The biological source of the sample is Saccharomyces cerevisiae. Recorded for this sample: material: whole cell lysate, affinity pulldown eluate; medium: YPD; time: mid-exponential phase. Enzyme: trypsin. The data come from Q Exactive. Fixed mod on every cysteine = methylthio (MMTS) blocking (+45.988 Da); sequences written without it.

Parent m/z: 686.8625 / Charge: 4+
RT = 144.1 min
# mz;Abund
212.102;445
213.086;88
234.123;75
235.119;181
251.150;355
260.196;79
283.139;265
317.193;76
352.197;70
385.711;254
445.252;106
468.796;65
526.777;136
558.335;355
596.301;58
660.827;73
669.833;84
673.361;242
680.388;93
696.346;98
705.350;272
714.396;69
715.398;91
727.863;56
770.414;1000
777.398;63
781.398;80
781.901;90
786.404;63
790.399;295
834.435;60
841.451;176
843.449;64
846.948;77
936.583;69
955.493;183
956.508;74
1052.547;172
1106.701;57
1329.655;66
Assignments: y3 = 317.193, y4 = 445.252, y5 = 558.335, y6 = 673.361, y7 = 770.414, y7++ = 385.711, y8 = 841.451, y9 = 955.493, y10 = 1052.547, y10++ = 526.777, b2 = 251.150, b3 = 352.197, b11++ = 596.301, b12++ = 669.833, b13++ = 705.350, b15++ = 790.399, b16++ = 846.948, b12-H2O++ = 660.827, b13-H2O++ = 696.346, b15-H2O++ = 781.398, int. PN = 212.102, int. PD = 213.086, int. PNA = 283.139, b15-H2O++ isotope = 781.901
Candidate peptides:
1) LHTAGWTSLHSFAIGLPNAPDLQAAR | 0.99
Elemental formula: C124H190N36O35
Calculated mass: 2743.4194 Da
Mass error: +0.5 ppm
Cleavages seen: 14 of 25
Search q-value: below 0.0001
Measured neutral mass: 2743.421 Da
Order not shown by the fragments: L1-H2, A4-S11, I14-G15, A24-R26